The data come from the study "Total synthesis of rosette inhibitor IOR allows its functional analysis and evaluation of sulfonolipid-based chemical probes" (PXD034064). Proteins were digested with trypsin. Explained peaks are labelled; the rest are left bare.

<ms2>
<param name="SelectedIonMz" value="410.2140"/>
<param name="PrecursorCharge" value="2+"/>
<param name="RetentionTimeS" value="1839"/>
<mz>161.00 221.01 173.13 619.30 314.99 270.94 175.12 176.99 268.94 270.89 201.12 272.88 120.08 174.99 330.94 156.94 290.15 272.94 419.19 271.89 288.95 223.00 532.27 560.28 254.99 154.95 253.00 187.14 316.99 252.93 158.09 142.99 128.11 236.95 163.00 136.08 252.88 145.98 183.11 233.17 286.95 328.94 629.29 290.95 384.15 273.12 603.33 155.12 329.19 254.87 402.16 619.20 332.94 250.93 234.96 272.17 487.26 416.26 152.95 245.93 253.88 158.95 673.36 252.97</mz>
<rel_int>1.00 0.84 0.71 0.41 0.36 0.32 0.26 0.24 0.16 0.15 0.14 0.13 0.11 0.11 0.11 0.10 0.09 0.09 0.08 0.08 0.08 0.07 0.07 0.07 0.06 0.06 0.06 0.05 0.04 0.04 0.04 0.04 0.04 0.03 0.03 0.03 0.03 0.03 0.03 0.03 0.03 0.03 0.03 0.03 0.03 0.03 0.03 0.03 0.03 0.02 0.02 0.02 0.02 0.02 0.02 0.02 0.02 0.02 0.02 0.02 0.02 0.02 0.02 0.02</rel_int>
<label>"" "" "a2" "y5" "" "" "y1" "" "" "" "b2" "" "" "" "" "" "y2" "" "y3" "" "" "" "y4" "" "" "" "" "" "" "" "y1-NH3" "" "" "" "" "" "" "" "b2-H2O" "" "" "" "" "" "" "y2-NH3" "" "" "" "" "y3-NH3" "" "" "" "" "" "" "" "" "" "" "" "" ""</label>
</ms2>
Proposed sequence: SLSIEDR
Probability correct: 95%
Next best: none
Elemental formula: C33H58N10O14
Mass error: +0.1 ppm
Share of listed intensity explained: 27%
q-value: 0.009
From protein: Syntaxin binding protein 2 (PTSG_06188, F2UC73)
Taxon: Salpingoeca rosetta
Observed mass: 818.413 Da
Stretches of unproven order: S1-L2